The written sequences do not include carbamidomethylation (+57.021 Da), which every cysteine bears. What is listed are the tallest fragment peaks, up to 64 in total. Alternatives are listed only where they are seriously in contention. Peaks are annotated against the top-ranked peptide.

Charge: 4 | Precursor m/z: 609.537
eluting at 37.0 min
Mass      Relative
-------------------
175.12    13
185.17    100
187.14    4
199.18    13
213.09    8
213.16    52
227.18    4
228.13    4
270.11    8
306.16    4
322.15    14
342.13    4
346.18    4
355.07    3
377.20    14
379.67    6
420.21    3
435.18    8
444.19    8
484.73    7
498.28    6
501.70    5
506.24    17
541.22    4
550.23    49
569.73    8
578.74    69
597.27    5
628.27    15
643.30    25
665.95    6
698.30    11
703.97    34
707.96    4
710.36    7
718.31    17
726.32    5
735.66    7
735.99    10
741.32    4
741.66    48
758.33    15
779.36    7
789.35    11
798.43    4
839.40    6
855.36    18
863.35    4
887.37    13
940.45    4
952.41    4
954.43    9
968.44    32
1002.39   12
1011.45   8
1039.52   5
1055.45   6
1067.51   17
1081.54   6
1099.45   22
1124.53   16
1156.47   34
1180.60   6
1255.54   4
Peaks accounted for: y1 (175.12); y2 (306.16); y3 (377.20); y4 (506.24); y5 (643.30); y5(2+) (322.15); y6 (758.33); y6(2+) (379.67); y7 (887.37); y7(2+) (444.19); y8 (1002.39); y8(2+) (501.70); y9 (1099.45); y9(2+) (550.23); y10 (1156.47); y10(2+) (578.74); y11 (1255.54); y11(2+) (628.27); y15(2+) (863.35); y17(3+) (665.95); y18(2+) (1055.45); y18(3+) (703.97); y19(3+) (741.66); y20(3+) (779.36); b2 (213.16); b10 (1180.60); b15(2+) (839.40); y7-H2O(2+) (435.18); y9-H2O(2+) (541.22); y10-H2O(2+) (569.73); a2 (185.17); internal-LI-CO (199.18); internal-PD (213.09); internal-LI (227.18); internal-IN (228.13); internal-GPD (270.11); internal-PDE (342.13); internal-INNR (498.28)
Candidates:
1. VLINNRPDEEVGPDEDHEAMR 99%
Modifications: none
Molecular formula: C100H159N31O38S
Calculated mass: 2434.1183 Da
Explained intensity: 75%
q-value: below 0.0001
Source protein: Beta-lactamase hydrolase-like protein phosphatase-like domain-containing protein (Pden_4024, A1B996)
Protein positions: 45-65
Neutral mass: 2434.119 Da
Residues the ladder does not order: N5-R6, P7-E10

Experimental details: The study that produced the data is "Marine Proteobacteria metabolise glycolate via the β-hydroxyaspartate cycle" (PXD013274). Species sampled: Paracoccus denitrificans PD1222. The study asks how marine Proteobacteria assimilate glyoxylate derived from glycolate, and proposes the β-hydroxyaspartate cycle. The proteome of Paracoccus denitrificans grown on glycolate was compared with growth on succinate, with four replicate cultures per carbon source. The sample: strain: PD1222; material: cells; time: mid-exponential phase; extract: SDS lysate, tryptic peptides (SP3). Protein digestion was performed with trypsin. Instrument for these spectra: Q Exactive.